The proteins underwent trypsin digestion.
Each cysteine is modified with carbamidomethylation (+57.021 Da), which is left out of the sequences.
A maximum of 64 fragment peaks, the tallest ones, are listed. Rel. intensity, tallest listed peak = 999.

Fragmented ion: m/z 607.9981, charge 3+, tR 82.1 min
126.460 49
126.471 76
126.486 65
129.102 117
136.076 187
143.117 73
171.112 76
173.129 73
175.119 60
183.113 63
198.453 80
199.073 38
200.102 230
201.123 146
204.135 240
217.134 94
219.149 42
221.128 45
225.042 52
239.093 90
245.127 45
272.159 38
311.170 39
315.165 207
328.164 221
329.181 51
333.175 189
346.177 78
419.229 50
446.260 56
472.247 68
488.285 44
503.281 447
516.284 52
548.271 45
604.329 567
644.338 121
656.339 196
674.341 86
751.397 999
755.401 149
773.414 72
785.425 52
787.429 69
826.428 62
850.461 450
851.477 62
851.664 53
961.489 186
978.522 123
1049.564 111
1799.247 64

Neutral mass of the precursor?
1820.972 Da = 3 × (m/z − 1.00728).

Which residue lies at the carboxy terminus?
Lysine, written K.

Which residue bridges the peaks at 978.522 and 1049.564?
gap=71.042; residue=alanine (A); residue mass=71.037

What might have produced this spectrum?
LSQPFTVAQVFTGIEGK (0.99)

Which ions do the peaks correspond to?
129.102 = y1-H2O, 143.117 = int(VA-CO), 171.112 = int(VA), 173.129 = a2, 183.113 = b2-H2O, 200.102 = int(AQ), 201.123 = b2, 204.135 = y2, 217.134 = int(PF-CO), 245.127 = int(PF), 272.159 = int(TVA), 311.170 = b3-H2O, 315.165 = y3-H2O, 328.164 = int(PFT-H2O), 329.181 = b3, 333.175 = y3, 346.177 = int(PFT), 419.229 = int(FTVA), 446.260 = y4, 503.281 = y5, 604.329 = y6, 644.338 = int(PFTVAQ), 656.339 = b6-H2O, 751.397 = y7, 755.401 = b7-H2O, 773.414 = b7, 850.461 = y8, 961.489 = y9-NH3, 978.522 = y9, 1049.564 = y10

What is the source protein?
ATP synthase subunit beta (SMACR_04164, A0A8S8ZKG8), residues 452 to 468.

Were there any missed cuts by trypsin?
Count: 0.

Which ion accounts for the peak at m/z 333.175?
m/z 333.175: y3, the last 3 residues (EGK), charge 1+.